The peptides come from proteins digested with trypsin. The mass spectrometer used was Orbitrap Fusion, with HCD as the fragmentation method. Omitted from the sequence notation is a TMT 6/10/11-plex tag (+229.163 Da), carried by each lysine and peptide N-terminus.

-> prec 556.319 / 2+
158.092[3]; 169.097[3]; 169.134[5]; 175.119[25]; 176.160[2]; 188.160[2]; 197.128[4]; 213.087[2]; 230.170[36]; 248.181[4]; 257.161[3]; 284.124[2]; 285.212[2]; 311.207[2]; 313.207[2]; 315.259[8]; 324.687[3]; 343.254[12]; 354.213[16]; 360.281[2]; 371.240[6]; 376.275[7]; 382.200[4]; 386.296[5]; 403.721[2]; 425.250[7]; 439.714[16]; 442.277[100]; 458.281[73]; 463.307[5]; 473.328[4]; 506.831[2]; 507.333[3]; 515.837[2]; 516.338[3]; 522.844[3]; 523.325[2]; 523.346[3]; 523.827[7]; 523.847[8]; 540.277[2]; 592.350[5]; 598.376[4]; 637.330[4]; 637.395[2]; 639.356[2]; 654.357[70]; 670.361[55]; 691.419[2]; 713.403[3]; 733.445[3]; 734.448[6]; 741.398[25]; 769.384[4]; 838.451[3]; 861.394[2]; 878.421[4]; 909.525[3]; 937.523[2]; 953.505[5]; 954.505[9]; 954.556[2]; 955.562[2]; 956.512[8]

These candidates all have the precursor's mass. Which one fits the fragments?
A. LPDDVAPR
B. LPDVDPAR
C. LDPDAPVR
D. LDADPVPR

C. Matched b and y ions by option: 6 for A, 4 for B, 11 for C and 8 for D.

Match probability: 99%
Peak labels:
175.119 y1
371.240 y3
442.277 y4
654.357 y6
769.384 y7
343.254 b1
458.281 b2
670.361 b4
741.398 b5
838.451 b6
937.523 b7
158.092 y1-17
257.161 y2-17
354.213 y3-17
425.250 y4-17
540.277 y5-17
637.330 y6-17
315.259 a1
713.403 a5
909.525 a7
169.097 internal AP
169.134 internal PV-28
197.128 internal PV
213.087 internal DP
284.124 internal PDA
230.170 tag ion